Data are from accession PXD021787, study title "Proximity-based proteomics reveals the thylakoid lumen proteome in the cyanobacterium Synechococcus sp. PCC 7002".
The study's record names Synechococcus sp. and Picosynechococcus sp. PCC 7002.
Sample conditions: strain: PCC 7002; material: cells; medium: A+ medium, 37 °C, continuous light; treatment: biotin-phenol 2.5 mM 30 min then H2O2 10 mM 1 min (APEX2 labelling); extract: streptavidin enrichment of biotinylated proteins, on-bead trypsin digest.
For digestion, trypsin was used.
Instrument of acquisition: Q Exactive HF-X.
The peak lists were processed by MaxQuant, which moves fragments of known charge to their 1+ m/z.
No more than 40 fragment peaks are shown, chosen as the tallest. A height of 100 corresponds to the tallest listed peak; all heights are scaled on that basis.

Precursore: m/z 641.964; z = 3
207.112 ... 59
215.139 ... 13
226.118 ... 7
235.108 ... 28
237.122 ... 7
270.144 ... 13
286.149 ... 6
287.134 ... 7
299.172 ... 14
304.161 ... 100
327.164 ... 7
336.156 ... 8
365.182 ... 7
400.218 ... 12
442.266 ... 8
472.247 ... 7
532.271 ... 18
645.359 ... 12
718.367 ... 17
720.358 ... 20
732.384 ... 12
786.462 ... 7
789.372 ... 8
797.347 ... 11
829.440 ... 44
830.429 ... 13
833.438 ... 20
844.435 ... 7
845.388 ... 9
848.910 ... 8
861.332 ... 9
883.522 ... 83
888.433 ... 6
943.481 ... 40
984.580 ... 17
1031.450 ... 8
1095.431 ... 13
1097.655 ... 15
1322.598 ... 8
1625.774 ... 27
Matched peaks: 304.161 -> y2, 532.271 -> y4, 645.359 -> y5, 732.384 -> y6, 829.440 -> y7, 845.388 -> y15^2, 235.108 -> b2, 336.156 -> b3, 1095.431 -> b10, 286.149 -> y2-H2O, 287.134 -> y2-NH3, 1625.774 -> y15-CH4SO, 1031.450 -> b10-CH4SO, 207.112 -> a2
Matches:
* YATYAM(ox)LAGDPSILDER, carrying a sodium ion in place of a proton (+21.982 Da) at an undetermined site 0.40
Neutral mass: 1922.870 Da